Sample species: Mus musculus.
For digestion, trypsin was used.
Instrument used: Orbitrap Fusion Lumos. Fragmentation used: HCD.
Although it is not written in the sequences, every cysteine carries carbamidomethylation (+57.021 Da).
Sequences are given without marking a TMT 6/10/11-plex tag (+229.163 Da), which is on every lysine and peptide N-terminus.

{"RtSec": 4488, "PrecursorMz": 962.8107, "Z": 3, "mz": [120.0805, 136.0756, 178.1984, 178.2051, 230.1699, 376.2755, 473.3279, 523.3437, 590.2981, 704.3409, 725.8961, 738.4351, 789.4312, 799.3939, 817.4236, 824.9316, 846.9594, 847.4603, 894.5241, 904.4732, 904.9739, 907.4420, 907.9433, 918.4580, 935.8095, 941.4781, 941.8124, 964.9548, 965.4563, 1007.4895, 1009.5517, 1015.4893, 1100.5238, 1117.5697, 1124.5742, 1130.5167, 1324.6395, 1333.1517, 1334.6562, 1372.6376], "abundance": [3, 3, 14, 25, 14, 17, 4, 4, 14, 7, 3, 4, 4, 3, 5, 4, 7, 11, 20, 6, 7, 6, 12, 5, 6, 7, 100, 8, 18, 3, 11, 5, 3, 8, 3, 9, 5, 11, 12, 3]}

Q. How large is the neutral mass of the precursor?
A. 2885.410 Da, which is the difference m/z − 1.00728 multiplied by 3.

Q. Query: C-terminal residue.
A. Residue: lysine (K).

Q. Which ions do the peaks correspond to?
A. 376.2755 y1, 523.3437 y2, 738.4351 y4, 894.5241 y6, 1009.5517 y7, 1124.5742 y8, 725.8961 y11++, 846.9594 y13++, 904.4732 y14++, 590.2981 b4, 704.3409 b5, 817.4236 b6, 1015.4893 b8-CH4SO, 1130.5167 b9-CH4SO, 1372.6376 b11-CH4SO, 789.4312 a6, 941.4781 p-CH4SO+++, 120.0805 imm. F, 230.1699 whole tag, 847.4603 y13++ M+1, 904.9739 y14++ M+1

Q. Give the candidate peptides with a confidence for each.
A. GSTDNLM[+15.9949]DDIERAVDDGVNTFK
Match probability: 0.99
Alternative assignments: none found